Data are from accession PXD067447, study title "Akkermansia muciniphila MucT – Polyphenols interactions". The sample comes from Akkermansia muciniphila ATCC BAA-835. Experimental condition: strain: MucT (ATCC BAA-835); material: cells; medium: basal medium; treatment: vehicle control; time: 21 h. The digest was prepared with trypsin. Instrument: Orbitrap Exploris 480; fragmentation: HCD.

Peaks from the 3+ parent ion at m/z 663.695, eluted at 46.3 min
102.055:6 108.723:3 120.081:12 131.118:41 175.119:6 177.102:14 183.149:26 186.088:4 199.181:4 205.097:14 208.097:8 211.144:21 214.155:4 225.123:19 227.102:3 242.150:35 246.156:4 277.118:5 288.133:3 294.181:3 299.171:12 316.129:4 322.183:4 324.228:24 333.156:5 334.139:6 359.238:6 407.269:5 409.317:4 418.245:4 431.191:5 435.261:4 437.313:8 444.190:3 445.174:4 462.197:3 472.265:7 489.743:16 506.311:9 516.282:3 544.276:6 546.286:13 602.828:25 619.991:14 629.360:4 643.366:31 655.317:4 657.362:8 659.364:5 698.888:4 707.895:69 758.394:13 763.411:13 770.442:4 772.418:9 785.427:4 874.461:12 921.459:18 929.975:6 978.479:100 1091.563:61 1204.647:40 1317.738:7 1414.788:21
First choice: LQGFEPILLGYDHFLAR [firm, 99%]
Modifications: none | Theoretical neutral mass: 1988.0520 Da | Explained intensity: 84% | Bonds covered: 15 of 16 | Source protein: D-3-phosphoglycerate dehydrogenase (Amuc_0705, B2UQ07) | Measured neutral mass: 1988.063 Da | Residues whose order the peaks leave open: L1-Q2
What each peak is: immonium E 102.055, immonium F 120.081, y1 175.119, internal GF-CO 177.102, internal PI-CO 183.149, internal QG 186.088, internal GF 205.097, internal PI 211.144, a2 214.155, b2-NH3 225.123, internal EP 227.102, b2 242.150, y2 246.156, internal FE 277.118, b3 299.171, internal GFE-H2O 316.129, internal PIL 324.228, internal QGF 333.156, internal GFE 334.139, y3 359.238, internal GFEP 431.191, internal PILL 437.313, internal QGFE 462.197, y8²⁺ 489.743, y4 506.311, y9²⁺ 546.286, y10²⁺ 602.828, y5 643.366, y11²⁺ 659.364, y12-H2O²⁺ 698.888, y12²⁺ 707.895, y6 758.394, y13-H2O²⁺ 763.411, y13²⁺ 772.418, b7 785.427, y15²⁺ 874.461, y7 921.459, y16-NH3²⁺ 929.975, y8 978.479, y9 1091.563, y10 1204.647, y11 1317.738, y12 1414.788